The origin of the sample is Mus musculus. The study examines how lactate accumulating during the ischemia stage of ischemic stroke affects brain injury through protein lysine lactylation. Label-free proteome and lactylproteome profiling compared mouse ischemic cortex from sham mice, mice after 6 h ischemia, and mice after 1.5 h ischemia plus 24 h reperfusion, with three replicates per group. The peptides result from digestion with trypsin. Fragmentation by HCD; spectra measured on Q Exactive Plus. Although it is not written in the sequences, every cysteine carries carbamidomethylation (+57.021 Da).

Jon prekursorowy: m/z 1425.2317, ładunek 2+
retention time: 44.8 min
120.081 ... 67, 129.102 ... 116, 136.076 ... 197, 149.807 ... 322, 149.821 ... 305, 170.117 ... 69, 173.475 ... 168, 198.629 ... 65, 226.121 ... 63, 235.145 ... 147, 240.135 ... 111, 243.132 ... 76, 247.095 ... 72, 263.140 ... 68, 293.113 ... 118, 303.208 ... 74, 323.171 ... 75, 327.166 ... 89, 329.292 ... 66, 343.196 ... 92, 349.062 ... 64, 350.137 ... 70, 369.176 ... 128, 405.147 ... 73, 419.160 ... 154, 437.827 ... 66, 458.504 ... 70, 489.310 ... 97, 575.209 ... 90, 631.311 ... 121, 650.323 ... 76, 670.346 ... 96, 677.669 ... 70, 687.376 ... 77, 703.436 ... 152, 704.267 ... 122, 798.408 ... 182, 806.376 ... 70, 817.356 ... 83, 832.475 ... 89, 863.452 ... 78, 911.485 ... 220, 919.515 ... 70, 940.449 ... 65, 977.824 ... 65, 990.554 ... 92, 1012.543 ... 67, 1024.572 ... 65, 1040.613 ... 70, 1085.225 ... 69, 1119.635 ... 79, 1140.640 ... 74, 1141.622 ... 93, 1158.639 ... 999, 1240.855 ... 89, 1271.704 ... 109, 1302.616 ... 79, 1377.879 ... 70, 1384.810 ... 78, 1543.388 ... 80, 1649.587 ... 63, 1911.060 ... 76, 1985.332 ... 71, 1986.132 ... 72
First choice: VYEGSILEADCDILIPAASEK[+86.0368]QLTK
Probability correct: 40%
Not ruled out: anything else 60%
Observed mass: 2848.449 Da
Marked peaks: [(1158.639, "y10"), (136.076, "imm. Y"), (703.436, "y5"), (235.145, "a2"), (631.311, "b6-H2O"), (129.102, "y1-H2O"), (240.135, "internal PAA"), (489.310, "y4"), (670.346, "internal PAASEK[+86.0368]"), (1141.622, "y10-NH3"), (990.554, "y8"), (327.166, "internal PAAS"), (832.475, "y6"), (1384.810, "y12"), (1140.640, "y10-H2O"), (350.137, "internal YEG"), (919.515, "y7"), (263.140, "b2")]